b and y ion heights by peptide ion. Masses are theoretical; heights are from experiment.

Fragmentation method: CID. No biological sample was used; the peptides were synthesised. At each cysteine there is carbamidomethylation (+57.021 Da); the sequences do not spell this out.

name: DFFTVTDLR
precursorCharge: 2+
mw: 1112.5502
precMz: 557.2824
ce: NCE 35
ms2:
  175.119: 56  # y1+
  263.103: 386  # b2+
  288.203: 191  # y2+
  352.701: 2  # y6++
  403.230: 229  # y3+
  410.171: 318  # b3+
  426.235: 454  # y7++
  499.769: 16  # y8++
  504.278: 999  # y4+
  511.219: 322  # b4+
  603.346: 460  # y5+
  610.287: 327  # b5+
  704.394: 831  # y6+
  711.335: 144  # b6+
  826.362: 61  # b7+
  851.462: 914  # y7+
  939.446: 40  # b8+

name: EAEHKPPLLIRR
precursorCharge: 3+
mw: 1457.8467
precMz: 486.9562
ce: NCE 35
ms2:
  166.114: 2  # y2++
  175.119: 68  # y1+
  201.087: 14  # b2+
  222.656: 8  # y3++
  234.098: 1  # b4++
  279.198: 21  # y4++
  298.145: 1  # b5++
  330.130: 14  # b3+
  331.220: 23  # y2+
  335.740: 4  # y5++
  346.672: 1  # b6++
  384.266: 51  # y6++
  395.198: 5  # b7++
  432.793: 999  # y7++
  444.304: 296  # y3+
  451.740: 23  # b8++
  467.188: 75  # b4+
  496.840: 214  # y8++
  508.282: 8  # b9++
  557.388: 56  # y4+
  564.824: 6  # b10++
  565.369: 326  # y9++
  595.283: 50  # b5+
  629.891: 129  # y10++
  642.875: 101  # b11++
  665.409: 20  # y11++
  670.472: 12  # y5+
  692.336: 6  # b6+
  767.525: 14  # y6+
  789.389: 1  # b7+
  864.578: 13  # y7+
  902.473: 2  # b8+
  992.673: 1  # y8+
  1015.557: 1  # b9+
  1128.641: 1  # b10+

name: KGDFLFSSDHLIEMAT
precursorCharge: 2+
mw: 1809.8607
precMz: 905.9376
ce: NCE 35
ms2:
  301.151: 5  # b3+
  322.143: 3  # y3+
  448.219: 5  # b4+
  451.186: 9  # y4+
  465.223: 2  # y8++
  499.235: 3  # b9++
  552.255: 2  # y10++
  561.303: 24  # b5+
  564.270: 9  # y5+
  567.764: 50  # b10++
  624.306: 81  # b11++
  625.790: 6  # y11++
  677.354: 12  # y6+
  680.848: 59  # b12++
  682.332: 5  # y12++
  708.372: 48  # b6+
  745.370: 251  # b13++
  795.404: 20  # b7+
  810.890: 431  # b14++
  813.379: 17  # y14++
  814.413: 34  # y7+
  841.890: 24  # y15++
  846.409: 999  # b15++
  882.436: 19  # b8+
  929.440: 14  # y8+
  997.463: 37  # b9+
  1016.472: 12  # y9+
  1103.504: 30  # y10+
  1134.521: 35  # b10+
  1247.605: 57  # b11+
  1250.572: 23  # y11+
  1360.690: 92  # b12+
  1363.656: 7  # y12+
  1489.732: 23  # b13+
  1510.725: 11  # y13+
  1620.773: 4  # b14+
  1625.752: 2  # y14+
  1682.773: 9  # y15+
  1691.810: 1  # b15+

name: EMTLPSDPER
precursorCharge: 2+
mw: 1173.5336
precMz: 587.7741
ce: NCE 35
ms2:
  175.119: 8  # y1+
  261.090: 18  # b2+
  302.140: 1  # y5++
  304.162: 2  # y2+
  350.667: 34  # y6++
  362.138: 38  # b3+
  401.214: 75  # y3+
  407.209: 21  # y7++
  475.222: 104  # b4+
  516.241: 19  # y4+
  523.253: 10  # y9++
  572.275: 9  # b5+
  603.273: 22  # y5+
  659.307: 2  # b6+
  700.326: 999  # y6+
  774.334: 15  # b7+
  813.410: 42  # y7+
  914.458: 73  # y8+
  1000.429: 3  # b9+
  1045.498: 2  # y9+

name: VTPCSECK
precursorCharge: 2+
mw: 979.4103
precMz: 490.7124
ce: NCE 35
ms2:
  147.113: 29  # y1+
  201.123: 107  # b2+
  262.113: 16  # y4++
  298.176: 19  # b3+
  307.143: 54  # y2+
  342.128: 16  # y5++
  390.654: 999  # y6++
  441.178: 48  # y7++
  458.207: 122  # b4+
  523.218: 66  # y4+
  545.239: 47  # b5+
  674.281: 41  # b6+
  683.249: 18  # y5+
  780.302: 290  # y6+
  834.312: 19  # b7+
  881.349: 14  # y7+